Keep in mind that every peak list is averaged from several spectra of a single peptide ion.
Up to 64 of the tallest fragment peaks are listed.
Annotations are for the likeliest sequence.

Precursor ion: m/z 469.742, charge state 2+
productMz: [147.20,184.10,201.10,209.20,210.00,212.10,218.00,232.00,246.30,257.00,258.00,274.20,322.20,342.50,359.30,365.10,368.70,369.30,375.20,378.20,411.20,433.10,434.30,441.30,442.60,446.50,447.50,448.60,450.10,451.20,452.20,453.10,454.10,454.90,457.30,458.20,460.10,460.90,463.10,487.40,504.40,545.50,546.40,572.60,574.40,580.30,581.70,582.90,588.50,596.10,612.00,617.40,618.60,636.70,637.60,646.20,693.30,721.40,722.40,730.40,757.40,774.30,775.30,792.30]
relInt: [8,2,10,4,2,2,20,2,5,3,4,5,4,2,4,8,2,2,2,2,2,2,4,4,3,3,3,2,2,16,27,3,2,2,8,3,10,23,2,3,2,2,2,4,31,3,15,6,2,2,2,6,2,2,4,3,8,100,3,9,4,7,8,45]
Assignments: y1 +K = 147.20; y2 +V = 246.30; y3 +L = 359.30; y4 +Q = 487.40; y5 +S = 574.40; y6 +F = 721.40; b2 +GC[+57.0215] = 218.00; b3 +F = 365.10; b4 +S = 452.20; b5 +Q = 580.30; b6 +L = 693.30; b7 +V = 792.30; b7-H2O = 774.30; b7-NH3 = 775.30; parent-H2O^2 = 460.90; b4 M+1 = 453.10; y6 M+1 = 722.40
Proposed sequence: GC[+57.0215]FSQLVK
Posterior probability: 0.99
Calculated monoisotopic mass: 937.4691 Da | Backbone bonds with an ion: 6 of 7 | Protein: Alpha-2-macroglobulin (A2m, P06238) | Protein positions: 301-308 | Species: Rattus norvegicus

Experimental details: In terms of species, the sample is from Rattus norvegicus. Precursor fragmentation: CID. The fragment scans are low resolution (about ±0.5 m/z).